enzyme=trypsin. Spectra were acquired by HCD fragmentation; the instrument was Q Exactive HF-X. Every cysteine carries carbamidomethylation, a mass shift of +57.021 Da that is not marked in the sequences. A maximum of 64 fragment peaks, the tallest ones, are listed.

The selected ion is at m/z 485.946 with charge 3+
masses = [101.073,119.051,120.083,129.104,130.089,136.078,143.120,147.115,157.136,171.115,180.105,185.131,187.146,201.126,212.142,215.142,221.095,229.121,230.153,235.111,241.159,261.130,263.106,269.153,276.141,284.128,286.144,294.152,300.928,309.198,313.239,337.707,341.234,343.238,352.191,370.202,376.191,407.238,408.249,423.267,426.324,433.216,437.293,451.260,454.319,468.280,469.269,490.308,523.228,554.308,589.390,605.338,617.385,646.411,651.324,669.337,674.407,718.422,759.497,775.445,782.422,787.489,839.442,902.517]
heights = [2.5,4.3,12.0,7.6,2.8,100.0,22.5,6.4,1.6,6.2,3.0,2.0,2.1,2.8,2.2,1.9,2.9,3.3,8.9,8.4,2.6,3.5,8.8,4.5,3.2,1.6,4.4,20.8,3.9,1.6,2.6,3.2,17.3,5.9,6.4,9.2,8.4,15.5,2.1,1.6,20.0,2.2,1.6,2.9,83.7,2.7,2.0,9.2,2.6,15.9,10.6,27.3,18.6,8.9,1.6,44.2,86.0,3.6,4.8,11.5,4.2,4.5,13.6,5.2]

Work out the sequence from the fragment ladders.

The precursor m/z of 485.946 at charge 3+ translates to a neutral mass of 1454.816 Da.

Start at 19.018 (water plus a proton) and follow the y series from the C-terminus:
y1 147.115: +128.097 = K
y2 294.152: +147.037 = M(+15.99)
y3 407.238: +113.086 = L/I
y4 554.308: +147.070 = F
y5 669.337: +115.029 = D
y6 782.422: +113.085 = L/I
y7 839.442: +57.020 = G
From the final y ion to the full peptide (MH+): 616.38 = unidentified residues

b series, read from the N-terminus, beginning at a proton (1.007):
b ion 341.234: +340.227 = unidentified residues
b ion 454.319: +113.085 = L/I
b ion 617.385: +163.066 = Y
b ion 674.407: +57.022 = G
b ion 787.489: +113.082 = L/I
b ion 902.517: +115.028 = D

Combined: {340.227}LYGLDFLM(ox)K. These steps give only the mass of each gap. I and L are not distinguished.

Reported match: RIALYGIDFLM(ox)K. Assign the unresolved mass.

340.227 Da is RIA, whose residues add up to 340.222.
Peptide mass: 1454.796 Da (calculated).

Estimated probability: 99%
Interpreted peaks: {"imm. F": 120.083, "y1-H2O": 129.104, "y1-NH3": 130.089, "imm. Y": 136.078, "internal-GI-CO": 143.120, "y1": 147.115, "internal-IA-CO": 157.136, "internal-GI": 171.115, "internal-IA": 185.131, "internal-ID-CO": 201.126, "internal-YG": 221.095, "internal-ID": 229.121, "y2-CH4SO": 230.153, "internal-DF-CO": 235.111, "internal-LM(ox)": 261.130, "internal-DF": 263.106, "y2-H2O": 276.141, "internal-GID": 286.144, "y2": 294.152, "b5++": 309.198, "a3": 313.239, "b6++": 337.707, "b3": 341.234, "y3-CH4SO": 343.238, "internal-IDF": 376.191, "y3": 407.238, "a4": 426.324, "internal-GIDF": 433.216, "b4-NH3": 437.293, "b4": 454.319, "y4-CH4SO": 490.308, "internal-DFLM(ox)": 523.228, "y4": 554.308, "a5": 589.390, "y5-CH4SO": 605.338, "b5": 617.385, "a6": 646.411, "y5-H2O": 651.324, "y5": 669.337, "b6": 674.407, "y6-CH4SO": 718.422, "a7": 759.497, "y7-CH4SO": 775.445, "y6": 782.422, "b7": 787.489, "y7": 839.442, "b8": 902.517}